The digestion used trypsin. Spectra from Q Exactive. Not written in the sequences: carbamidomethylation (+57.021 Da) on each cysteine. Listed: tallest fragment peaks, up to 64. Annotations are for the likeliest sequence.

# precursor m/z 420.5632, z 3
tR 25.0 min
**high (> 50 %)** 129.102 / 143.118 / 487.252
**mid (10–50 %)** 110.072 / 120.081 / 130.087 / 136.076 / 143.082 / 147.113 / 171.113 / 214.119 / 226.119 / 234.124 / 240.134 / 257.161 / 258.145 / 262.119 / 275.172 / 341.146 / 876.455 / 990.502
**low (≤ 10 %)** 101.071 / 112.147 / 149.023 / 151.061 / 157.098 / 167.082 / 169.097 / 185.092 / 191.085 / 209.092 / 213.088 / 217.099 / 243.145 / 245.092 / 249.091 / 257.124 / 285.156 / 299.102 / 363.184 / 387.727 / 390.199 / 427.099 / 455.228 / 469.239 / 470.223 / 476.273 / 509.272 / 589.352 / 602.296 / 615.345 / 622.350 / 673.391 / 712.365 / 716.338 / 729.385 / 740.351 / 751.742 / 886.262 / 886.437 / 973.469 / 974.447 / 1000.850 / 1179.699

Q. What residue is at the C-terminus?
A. K (lysine).

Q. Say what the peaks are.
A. 101.071 is imm Q | 120.081 is imm F | 129.102 is y1-H2O | 130.087 is y1-NH3 | 143.118 is a2 | 147.113 is y1 | 171.113 is b2 | 185.092 is internal PD-CO | 213.088 is internal PD | 214.119 is internal VN | 234.124 is internal NF-CO | 243.145 is internal NK | 257.161 is y2-H2O | 258.145 is y2-NH3 | 262.119 is internal NF | 275.172 is y2 | 285.156 is internal AVN | 341.146 is internal PDQ | 390.199 is y3 | 455.228 is internal NKPD | 469.239 is y4-H2O | 470.223 is y4-NH3 | 487.252 is y4 | 615.345 is y5 | 712.365 is y6-NH3 | 729.385 is y6 | 876.455 is y7 | 973.469 is y8-NH3 | 990.502 is y8

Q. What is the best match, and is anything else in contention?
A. VAVNFNKPDQK
Assignment confidence: 99%

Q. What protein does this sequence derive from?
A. Carbamate kinase (arcC, S6A0G4, Treponema pedis), residues 235 to 245.

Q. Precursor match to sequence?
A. The m/z should be 420.5629 in theory, so the error is +0.6 ppm.

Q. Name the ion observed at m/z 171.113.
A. The ion b2 accounts for m/z 171.113: the first 2 residues (VA), charge 1+.